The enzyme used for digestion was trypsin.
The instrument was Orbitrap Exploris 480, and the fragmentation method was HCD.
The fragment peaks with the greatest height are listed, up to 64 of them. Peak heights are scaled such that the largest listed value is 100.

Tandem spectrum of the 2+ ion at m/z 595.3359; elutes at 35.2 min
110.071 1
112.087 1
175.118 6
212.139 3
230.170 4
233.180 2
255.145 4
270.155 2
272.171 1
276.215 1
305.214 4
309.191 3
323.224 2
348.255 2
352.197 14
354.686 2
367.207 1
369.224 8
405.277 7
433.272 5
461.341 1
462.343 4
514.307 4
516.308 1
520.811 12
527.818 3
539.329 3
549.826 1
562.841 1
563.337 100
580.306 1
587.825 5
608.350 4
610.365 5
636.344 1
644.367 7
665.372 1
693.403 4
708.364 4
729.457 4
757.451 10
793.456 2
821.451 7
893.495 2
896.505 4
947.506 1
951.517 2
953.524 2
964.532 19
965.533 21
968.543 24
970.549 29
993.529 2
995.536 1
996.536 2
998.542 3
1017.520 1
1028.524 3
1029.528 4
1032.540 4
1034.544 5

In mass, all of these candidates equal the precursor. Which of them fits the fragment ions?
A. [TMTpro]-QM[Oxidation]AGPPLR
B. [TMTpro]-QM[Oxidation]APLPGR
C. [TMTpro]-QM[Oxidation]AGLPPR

C
Looking at matched b and y ions, we get 6 for A, 5 for B and 9 for C.

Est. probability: 99%
Assignments:
112.087  imm. R-17
175.118  y(1)
255.145  y(2)-17
272.171  y(2)
305.214  intact tag
352.197  y(3)-17
369.224  y(3)
405.277  a(1)
433.272  b(1)
516.308  b(2)-64
539.329  y(5)
563.337  precursor-64^2
580.306  b(2)
610.365  y(6)
644.367  b(4)-64
693.403  y(7)-64
708.364  b(4)
757.451  b(5)-64
793.456  a(5)
821.451  b(5)